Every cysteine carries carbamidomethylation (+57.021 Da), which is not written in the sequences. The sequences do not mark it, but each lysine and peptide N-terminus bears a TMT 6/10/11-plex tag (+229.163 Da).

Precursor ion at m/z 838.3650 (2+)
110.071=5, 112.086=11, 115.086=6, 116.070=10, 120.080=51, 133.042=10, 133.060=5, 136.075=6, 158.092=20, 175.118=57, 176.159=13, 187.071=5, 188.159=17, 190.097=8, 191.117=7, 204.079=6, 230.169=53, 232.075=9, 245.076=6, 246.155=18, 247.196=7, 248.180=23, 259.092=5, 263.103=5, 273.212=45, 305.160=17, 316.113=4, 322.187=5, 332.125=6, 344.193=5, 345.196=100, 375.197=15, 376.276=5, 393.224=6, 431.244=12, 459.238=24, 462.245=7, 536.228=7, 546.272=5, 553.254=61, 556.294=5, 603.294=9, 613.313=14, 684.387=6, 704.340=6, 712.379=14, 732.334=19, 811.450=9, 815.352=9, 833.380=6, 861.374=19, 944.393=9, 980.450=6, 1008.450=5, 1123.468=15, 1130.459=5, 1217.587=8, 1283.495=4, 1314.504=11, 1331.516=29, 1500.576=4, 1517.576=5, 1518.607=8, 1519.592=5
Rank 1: N(+0.98)NSGEEFDCAFR (0.99)
Chemical formula: C67[13C]4H103N18[15N]O26S
Calculated monoisotopic mass: 1674.7147 Da
Protein's organism: Homo sapiens
Measured neutral mass: 1674.715 Da
Order not shown by the fragments: none
Peak labels: y1 = 175.118, y2 = 322.187, y3 = 393.224, y4 = 553.254, y6 = 815.352, y7 = 944.393, y9 = 1130.459, y11 = 1331.516, b1 = 345.196, b2 = 459.238, b3 = 546.272, b4 = 603.294, b5 = 732.334, b6 = 861.374, b7 = 1008.450, b8 = 1123.468, b9 = 1283.495, y1-NH3 = 158.092, y2-NH3 = 305.160, y4-NH3 = 536.228, y11-NH3 = 1314.504, a2 = 431.244, a5 = 704.340, a6 = 833.380, a7 = 980.450, int GE = 187.071, int CA-CO = 204.079, int CA = 232.075, int EE = 259.092, int FD = 263.103, int GEE = 316.113, imm(R-NH3) = 112.086, imm(F) = 120.080, imm(C(cam)) = 133.042, intact tag = 230.169

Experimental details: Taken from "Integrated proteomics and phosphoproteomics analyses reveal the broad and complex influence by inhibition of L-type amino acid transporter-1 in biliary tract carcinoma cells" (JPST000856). Species sampled: Homo sapiens. Sample details: strain: KKU-213; material: biliary tract cancer cells; extract: whole proteome. Digestion protease: trypsin. Spectra were acquired on Q Exactive.